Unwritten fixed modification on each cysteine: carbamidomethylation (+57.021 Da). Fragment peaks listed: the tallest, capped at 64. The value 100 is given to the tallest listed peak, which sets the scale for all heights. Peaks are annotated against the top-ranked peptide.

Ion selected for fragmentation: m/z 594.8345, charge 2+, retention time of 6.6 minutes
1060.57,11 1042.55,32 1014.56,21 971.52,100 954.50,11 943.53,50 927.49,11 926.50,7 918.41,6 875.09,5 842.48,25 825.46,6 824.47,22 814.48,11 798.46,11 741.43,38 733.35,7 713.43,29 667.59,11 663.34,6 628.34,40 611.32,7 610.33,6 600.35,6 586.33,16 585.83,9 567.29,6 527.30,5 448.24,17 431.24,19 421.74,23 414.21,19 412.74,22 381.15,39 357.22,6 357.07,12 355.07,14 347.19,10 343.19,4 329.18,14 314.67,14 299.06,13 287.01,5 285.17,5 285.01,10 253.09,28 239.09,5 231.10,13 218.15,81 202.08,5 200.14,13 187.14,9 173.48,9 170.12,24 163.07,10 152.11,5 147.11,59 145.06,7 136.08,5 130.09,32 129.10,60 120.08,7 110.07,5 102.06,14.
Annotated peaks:
b7+: 971.52
y2+: 218.15
y1-H2O+: 129.10
y1+: 147.11
a7+: 943.53
b4+: 628.34
b5+: 741.43
b8+: 1042.55
y1-NH3+: 130.09
a5+: 713.43
b6+: 842.48
b6++: 421.74
b6-H2O++: 412.74
b6-H2O+: 824.47
a8+: 1014.56
b3+: 414.21
y4+: 448.24
b4++: 314.67
y3-H2O+: 329.18
imm. E: 102.06
y2-H2O+: 200.14
int TE: 231.10
a6+: 814.48
b7-NH3+: 954.50
y3+: 347.19
precursor-H2O++: 585.83
b4-NH3+: 611.32
b6-NH3+: 825.46
a4+: 600.35
b4-H2O+: 610.33
b2+: 285.17
Sequence: RQEK[hydroxyisobutyryl]ITEAK (0.90)
Mods: hydroxyisobutyrylation on K4; Formula: C50H89N15O18; Monoisotopic mass: 1187.6510 Da; Mass error: +2.9 ppm

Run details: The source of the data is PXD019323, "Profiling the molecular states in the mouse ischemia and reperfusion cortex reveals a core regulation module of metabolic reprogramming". organism=Mus musculus. Proteins were cut into peptides with trypsin. MS instrument: Q Exactive Plus | fragmentation: HCD.